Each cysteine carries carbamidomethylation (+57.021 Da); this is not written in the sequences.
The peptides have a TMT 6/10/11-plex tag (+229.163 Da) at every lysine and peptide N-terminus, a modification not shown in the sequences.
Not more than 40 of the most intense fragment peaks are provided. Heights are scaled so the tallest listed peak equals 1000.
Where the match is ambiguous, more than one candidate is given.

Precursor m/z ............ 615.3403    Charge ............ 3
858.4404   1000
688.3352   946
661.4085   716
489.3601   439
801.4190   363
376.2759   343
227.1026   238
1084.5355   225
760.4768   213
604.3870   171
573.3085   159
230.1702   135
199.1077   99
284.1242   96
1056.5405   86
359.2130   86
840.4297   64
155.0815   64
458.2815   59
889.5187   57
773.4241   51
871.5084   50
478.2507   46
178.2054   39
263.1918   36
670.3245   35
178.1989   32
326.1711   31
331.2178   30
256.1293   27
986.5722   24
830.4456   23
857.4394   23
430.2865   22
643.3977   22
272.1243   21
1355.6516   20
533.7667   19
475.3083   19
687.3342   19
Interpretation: EVDDLGPEVGDIK
How sure: confident
Could also be: none
Molecular formula: C75[13C]8H136N16[15N]2O28
Monoisotopic mass: 1842.9981 Da
Mass error: +0.6 ppm
Explained intensity: 96%
Cleavages seen: 12 of 12
Protein match: ATP-dependent RNA helicase DHX15 (Dhx15, O35286)
Location: 372-384
Measured neutral mass: 1842.999 Da
Order not fixed by the main ion series: none
Ion assignments: 155.0815 = internal-GP, 199.1077 = internal-PE-CO, 227.1026 = internal-PE, 230.1702 = whole tag, 272.1243 = internal-VGD, 284.1242 = internal-GPE, 326.1711 = internal-PEV, 331.2178 = a1, 359.2130 = b1, 376.2759 = y1, 430.2865 = a2, 458.2815 = b2, 489.3601 = y2, 573.3085 = b3, 604.3870 = y3, 643.3977 = y4-H2O, 661.4085 = y4, 670.3245 = b4-H2O, 688.3352 = b4, 760.4768 = y5, 773.4241 = a5, 801.4190 = b5, 830.4456 = a6, 840.4297 = b6-H2O, 858.4404 = b6, 871.5084 = y6-H2O, 889.5187 = y6, 986.5722 = y7, 1056.5405 = a8, 1084.5355 = b8, 1355.6516 = b11

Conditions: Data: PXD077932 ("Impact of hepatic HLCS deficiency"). The sample comes from Mus musculus. Sample conditions: run type: fraction series; material: liver; genotype: Hlcs floxed; time: 24 h fasted; tmt mix: eGFP-injected control and iCre-injected Hlcs liver knockout; fraction: 22. The proteins underwent trypsin digestion. Spectra from Orbitrap Fusion Lumos, fragmentation method HCD.